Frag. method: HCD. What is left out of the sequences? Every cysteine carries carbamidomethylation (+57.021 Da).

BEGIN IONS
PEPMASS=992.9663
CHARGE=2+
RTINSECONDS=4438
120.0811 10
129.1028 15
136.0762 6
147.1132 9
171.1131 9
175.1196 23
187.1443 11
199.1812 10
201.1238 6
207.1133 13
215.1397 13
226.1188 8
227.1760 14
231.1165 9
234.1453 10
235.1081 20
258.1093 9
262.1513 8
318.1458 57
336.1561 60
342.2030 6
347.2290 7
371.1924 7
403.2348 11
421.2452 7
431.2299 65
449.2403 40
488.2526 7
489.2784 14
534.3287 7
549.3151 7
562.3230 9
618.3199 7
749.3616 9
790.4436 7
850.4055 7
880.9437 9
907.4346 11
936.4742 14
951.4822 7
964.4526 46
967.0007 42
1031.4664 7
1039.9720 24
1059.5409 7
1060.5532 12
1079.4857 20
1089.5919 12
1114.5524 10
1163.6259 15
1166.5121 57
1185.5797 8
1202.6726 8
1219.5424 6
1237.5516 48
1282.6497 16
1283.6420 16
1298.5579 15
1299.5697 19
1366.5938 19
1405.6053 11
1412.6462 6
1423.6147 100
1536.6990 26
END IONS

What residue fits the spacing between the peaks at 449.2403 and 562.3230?
Gap 113.0827: leucine or isoleucine (L/I), residue mass 113.0841.

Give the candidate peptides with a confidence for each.
SFTLIGEASDGGTMENLSR
How sure: firm, 99%

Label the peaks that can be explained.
{"F immonium": 120.0811, "internal IG": 171.1131, "y1": 175.1196, "internal TL-CO": 187.1443, "internal LI-CO": 199.1812, "internal LS": 201.1238, "a2": 207.1133, "internal TL": 215.1397, "internal LI": 227.1760, "b2": 235.1081, "internal GEA": 258.1093, "y2": 262.1513, "b3-H2O": 318.1458, "b3": 336.1561, "internal IGEA": 371.1924, "a4": 421.2452, "b4-H2O": 431.2299, "b4": 449.2403, "y4": 489.2784, "a5": 534.3287, "b5": 562.3230, "y5": 618.3199, "y6": 749.3616, "y7": 850.4055, "y8": 907.4346, "y9": 964.4526, "y10": 1079.4857, "y11": 1166.5121, "y12-H2O": 1219.5424, "y12": 1237.5516, "y13": 1366.5938, "y14-H2O": 1405.6053, "y14": 1423.6147, "y15": 1536.6990}

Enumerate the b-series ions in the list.
b2, b3, b4 and b5.

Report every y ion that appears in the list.
y1, y2, y4, y5, y6, y7, y8, y9, y10, y11, y12, y13, y14 and y15.

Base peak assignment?
The signal at m/z 1423.6147 corresponds to y14, namely the last 14 residues (GEASDGGTMENLSR), charge 1+.

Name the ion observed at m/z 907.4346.
The peak at m/z 907.4346 is the ion y8, which here means the last 8 residues (GTMENLSR), charge 1+.